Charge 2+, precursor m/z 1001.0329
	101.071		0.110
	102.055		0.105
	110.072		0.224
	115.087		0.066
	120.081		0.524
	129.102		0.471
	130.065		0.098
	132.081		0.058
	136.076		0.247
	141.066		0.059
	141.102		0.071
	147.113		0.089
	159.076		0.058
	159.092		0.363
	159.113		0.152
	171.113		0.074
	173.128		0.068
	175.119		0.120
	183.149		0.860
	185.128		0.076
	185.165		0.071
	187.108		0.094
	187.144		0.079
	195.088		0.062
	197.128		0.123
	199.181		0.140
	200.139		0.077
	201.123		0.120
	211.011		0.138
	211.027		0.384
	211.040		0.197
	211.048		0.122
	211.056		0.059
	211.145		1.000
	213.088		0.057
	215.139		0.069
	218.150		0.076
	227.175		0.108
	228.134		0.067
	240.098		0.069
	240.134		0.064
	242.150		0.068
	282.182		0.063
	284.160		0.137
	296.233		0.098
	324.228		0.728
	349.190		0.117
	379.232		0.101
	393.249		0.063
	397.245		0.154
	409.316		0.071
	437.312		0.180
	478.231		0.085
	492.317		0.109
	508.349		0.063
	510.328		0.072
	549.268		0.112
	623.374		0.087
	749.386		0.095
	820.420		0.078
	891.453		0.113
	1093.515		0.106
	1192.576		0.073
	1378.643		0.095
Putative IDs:
1. SVPIIIADVSDAASLAEMAK (0.99)
Precursor mass error: +0.6 ppm
Explained intensity: 26%
Bond coverage: 15 of 19
Order not shown by the fragments: S1-V2, A7-D8, S10-D11, S14-L15
Annotated peaks: immonium E (102.055) | y1-H2O (129.102) | y1 (147.113) | a2 (159.113) | b2 (187.108) | y2-H2O (200.139) | y2-NH3 (201.123) | y2 (218.150) | b3 (284.160) | y3 (349.190) | b4-H2O (379.232) | b4 (397.245) | y4 (478.231) | b5-H2O (492.317) | b5 (510.328) | y5 (549.268) | y7 (749.386) | y8 (820.420) | y9 (891.453) | y11 (1093.515) | y12 (1192.576) | y14 (1378.643)

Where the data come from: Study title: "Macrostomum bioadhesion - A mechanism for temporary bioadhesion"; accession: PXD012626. The sample originates from Macrostomum lignano. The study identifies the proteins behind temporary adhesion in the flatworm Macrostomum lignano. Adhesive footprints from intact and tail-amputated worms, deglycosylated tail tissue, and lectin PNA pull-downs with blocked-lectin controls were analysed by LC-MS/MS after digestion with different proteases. The sample: strain: DV1. enzyme=trypsin. Data were collected with HCD fragmentation on Q Exactive.